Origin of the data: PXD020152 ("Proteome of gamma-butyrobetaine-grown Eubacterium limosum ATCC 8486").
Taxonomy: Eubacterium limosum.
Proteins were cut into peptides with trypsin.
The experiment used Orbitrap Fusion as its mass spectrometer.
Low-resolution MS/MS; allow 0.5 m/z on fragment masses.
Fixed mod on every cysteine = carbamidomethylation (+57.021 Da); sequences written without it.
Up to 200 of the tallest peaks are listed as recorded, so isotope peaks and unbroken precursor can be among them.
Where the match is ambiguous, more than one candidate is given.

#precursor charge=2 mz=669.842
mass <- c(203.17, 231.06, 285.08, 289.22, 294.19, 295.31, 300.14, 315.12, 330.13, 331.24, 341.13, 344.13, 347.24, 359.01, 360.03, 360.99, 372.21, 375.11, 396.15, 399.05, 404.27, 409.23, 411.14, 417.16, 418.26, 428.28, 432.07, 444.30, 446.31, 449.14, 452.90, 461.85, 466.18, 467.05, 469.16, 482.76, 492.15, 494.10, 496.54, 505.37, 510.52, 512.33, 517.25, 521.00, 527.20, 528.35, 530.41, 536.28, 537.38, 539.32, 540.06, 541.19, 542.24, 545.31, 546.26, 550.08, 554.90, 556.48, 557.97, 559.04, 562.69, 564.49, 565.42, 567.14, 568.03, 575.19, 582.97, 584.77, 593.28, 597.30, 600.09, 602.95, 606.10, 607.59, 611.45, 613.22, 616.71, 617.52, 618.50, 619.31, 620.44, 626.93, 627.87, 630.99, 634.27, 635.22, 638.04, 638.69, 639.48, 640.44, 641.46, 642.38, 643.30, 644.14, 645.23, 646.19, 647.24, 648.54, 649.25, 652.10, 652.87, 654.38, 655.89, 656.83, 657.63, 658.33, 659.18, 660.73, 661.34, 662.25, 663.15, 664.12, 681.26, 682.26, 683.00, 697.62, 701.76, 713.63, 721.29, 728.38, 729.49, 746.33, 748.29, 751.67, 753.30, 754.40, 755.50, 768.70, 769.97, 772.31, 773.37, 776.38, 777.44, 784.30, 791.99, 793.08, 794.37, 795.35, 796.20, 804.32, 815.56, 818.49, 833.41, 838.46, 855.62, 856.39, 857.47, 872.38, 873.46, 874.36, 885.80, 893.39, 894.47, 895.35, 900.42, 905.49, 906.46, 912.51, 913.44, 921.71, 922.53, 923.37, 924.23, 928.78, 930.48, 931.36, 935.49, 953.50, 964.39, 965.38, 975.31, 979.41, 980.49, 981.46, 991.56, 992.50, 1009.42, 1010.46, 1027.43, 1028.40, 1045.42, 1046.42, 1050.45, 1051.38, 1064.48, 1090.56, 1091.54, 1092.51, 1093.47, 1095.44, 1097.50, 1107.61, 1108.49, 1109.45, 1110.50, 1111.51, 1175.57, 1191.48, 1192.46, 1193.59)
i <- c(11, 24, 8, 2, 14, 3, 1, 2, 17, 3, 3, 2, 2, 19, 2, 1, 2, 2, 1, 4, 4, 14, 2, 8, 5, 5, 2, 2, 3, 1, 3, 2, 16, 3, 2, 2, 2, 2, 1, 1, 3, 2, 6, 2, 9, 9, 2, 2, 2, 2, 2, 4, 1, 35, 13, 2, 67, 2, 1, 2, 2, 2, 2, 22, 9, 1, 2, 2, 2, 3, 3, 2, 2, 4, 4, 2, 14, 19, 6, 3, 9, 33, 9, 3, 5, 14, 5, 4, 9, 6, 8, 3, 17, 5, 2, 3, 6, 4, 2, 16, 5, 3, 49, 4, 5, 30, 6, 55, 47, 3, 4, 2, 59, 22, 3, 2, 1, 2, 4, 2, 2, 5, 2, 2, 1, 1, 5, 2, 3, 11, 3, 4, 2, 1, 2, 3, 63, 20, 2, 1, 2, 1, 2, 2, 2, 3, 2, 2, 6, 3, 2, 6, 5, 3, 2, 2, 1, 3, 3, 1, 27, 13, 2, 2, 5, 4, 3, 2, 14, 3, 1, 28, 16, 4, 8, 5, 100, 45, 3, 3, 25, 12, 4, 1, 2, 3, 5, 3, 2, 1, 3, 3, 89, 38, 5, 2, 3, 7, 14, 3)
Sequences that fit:
1. VMVSQINTGDFK, 0.99
Modified residues: none; Chemical formula: C58H95N15O19S; Bonds covered: 11 of 11; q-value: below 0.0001; Measured neutral mass: 1337.669 Da; Residues the ladder does not order: none
Explained peaks: 294.19 [y2], 409.23 [y3], 466.18 [y4], 567.14 [y5], 681.26 [y6], 794.37 [y7], 922.53 [y8], 1009.42 [y9], 1108.49 [y10], 554.90 [y10++], 620.44 [y11++], 231.06 [b2], 330.13 [b3], 417.16 [b4], 545.31 [b5], 658.33 [b6], 772.31 [b7], 873.46 [b8], 930.48 [b9], 1045.42 [b10], 1192.46 [b11], 776.38 [y7-H2O], 527.20 [b5-H2O], 856.39 [b8-NH3], 912.51 [b9-H2O], 913.44 [b9-NH3], 1027.43 [b10-H2O], 1175.57 [b11-NH3], 203.17 [a2], 517.25 [a5], 660.73 [precursor-H2O++], 467.05 [y4 isotope], 546.26 [b5 isotope], 568.03 [y5 isotope], 659.18 [b6 isotope], 682.26 [y6 isotope], 773.37 [b7 isotope], 777.44 [y7-H2O isotope], 795.35 [y7 isotope], 857.47 [b8-NH3 isotope], 874.36 [b8 isotope], 923.37 [y8 isotope], 931.36 [b9 isotope], 1010.46 [y9 isotope], 1046.42 [b10 isotope], 1109.45 [y10 isotope], 1193.59 [b11 isotope]